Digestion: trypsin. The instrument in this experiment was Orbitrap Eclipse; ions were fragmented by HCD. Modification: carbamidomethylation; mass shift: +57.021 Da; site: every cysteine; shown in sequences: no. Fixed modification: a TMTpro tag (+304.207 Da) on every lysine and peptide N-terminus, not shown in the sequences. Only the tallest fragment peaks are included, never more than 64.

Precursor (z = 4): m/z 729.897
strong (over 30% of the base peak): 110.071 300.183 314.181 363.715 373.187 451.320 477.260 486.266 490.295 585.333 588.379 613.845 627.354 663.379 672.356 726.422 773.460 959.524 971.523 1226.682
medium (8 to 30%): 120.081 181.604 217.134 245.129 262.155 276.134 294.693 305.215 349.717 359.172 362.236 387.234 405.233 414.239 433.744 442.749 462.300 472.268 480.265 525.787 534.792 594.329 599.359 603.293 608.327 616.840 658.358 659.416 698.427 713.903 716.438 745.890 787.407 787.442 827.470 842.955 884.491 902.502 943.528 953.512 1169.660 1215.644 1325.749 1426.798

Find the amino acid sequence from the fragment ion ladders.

Precursor m/z 729.897 at 4+ works out to 2915.559 Da neutral mass.

Reading from the C-terminal end, the y series starts at water plus a proton (19.018):
y1 451.320: +432.302 = K(+304.21)
y2 588.379: +137.059 = H
y3 659.416: +71.037 = A
y4 716.438: +57.022 = G
y5 773.460: +57.022 = G
y6 902.502: +129.042 = E
y7 959.524: +57.022 = G
y9 1169.660: +210.136 = a gap that may be L/I + P (this step gives no order)
y10 1226.682: +57.022 = G
y11 1325.749: +99.067 = V
y12 1426.798: +101.049 = T
Between the last y ion and the whole peptide (MH+): 1489.77 = a gap, left open

The b ions, taken from the N-terminus, build up from a proton (1.007):
b1 362.236: +361.229 = G with the terminal +304.21
b2 490.295: +128.059 = Q
b3 627.354: +137.059 = H
b4 726.422: +99.068 = V
b5 827.470: +101.048 = T
b6 884.491: +57.021 = G
b7 971.523: +87.032 = S
b9 1215.644: +244.121 = a gap that may be F + P, or L/I + M (this step gives no order)

b 1215.644 plus y 1426.798 differs from the neutral mass plus two protons by 275.13 = a gap that may be F + Q (this step gives no order)

The steps fix GQHVTGS<244.121><275.13>TVG<210.136>GEGGAHK, where a mass stands for residues that they leave open.

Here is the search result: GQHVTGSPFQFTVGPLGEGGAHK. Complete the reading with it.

Gap 244.121 -> PF (244.121)
Gap 275.13 -> QF (275.127)
Gap 210.136 -> PL (210.137)
Peptide mass: 2915.554 Da (calculated).

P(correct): 99%
Annotated peaks:
110.07  Imm-H
120.08  Imm-F
217.13  PF-CO internal
245.13  PF internal
276.13  FQ internal
294.69  y2 2+
305.22  intact tag
314.18  b3 2+
362.24  b1
363.72  b4 2+
373.19  PFQ internal
387.23  y5 2+
405.23  b5-H2O 2+
414.24  b5 2+
433.74  b6-H2O 2+
442.75  b6 2+
451.32  y1
462.30  a2
477.26  b7-H2O 2+
480.27  y7 2+
486.27  b7 2+
490.30  b2
525.79  b8-H2O 2+
534.79  b8 2+
585.33  y9 2+
588.38  y2
599.36  a3
608.33  b9 2+
613.85  y10 2+
627.35  b3
659.42  y3
663.38  y11 2+
672.36  b10 2+
698.43  y4-H2O
713.90  y12 2+
716.44  y4
726.42  b4
745.89  b11 2+
773.46  y5
787.41  b12-H2O 2+
787.44  y13 2+
827.47  b5
842.96  y14-NH3 2+
884.49  b6
902.50  y6
943.53  a7
953.51  b7-H2O
959.52  y7
971.52  b7
1169.66  y9
1215.64  b9
1226.68  y10
1325.75  y11
1426.80  y12